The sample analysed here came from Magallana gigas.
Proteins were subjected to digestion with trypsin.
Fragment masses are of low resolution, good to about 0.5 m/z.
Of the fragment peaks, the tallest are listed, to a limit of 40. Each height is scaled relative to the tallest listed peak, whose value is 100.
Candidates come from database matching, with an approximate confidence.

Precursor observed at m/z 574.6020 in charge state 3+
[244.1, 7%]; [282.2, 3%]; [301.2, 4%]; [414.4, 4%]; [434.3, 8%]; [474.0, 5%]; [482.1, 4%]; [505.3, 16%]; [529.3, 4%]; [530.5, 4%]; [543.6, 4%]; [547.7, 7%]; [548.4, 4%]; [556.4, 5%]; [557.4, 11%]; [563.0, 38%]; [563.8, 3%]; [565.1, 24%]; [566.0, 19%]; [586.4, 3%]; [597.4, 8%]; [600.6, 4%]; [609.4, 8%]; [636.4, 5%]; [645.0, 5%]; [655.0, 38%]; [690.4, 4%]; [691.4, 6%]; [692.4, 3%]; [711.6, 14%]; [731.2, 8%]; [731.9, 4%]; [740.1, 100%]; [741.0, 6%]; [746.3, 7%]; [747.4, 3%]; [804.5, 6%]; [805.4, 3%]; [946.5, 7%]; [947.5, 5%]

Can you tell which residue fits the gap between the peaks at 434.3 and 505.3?
The match is alanine (A): gap 71.0, residue mass 71.0.

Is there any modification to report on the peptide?
Nope.

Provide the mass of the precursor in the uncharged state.
1720.784 Da [(m/z − 1.00728) × 3].

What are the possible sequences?
DQGLDVTKDNMAMQR (99%)

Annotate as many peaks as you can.
434.3 (y3), 505.3 (y4), 636.4 (y5), 547.7 (y9++), 597.4 (y10++), 655.0 (y11++), 711.6 (y12++), 740.1 (y13++), 244.1 (b2), 301.2 (b3), 414.4 (b4), 529.3 (b5), 609.4 (b11++), 645.0 (b12++), 731.2 (y13-H2O++)

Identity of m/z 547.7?
At m/z 547.7: y9++, corresponding to the last 9 residues (TKDNMAMQR), charge 2+.

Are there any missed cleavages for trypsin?
n = 1; after K8.

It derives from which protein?
Stress-70 protein, mitochondrial (CGI_10016162, K1P9D0), residues 309 to 323; number of other genes with the same peptide: 4.

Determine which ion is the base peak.
The signal at m/z 740.1 corresponds to y13++, namely the last 13 residues (GLDVTKDNMAMQR), charge 2+.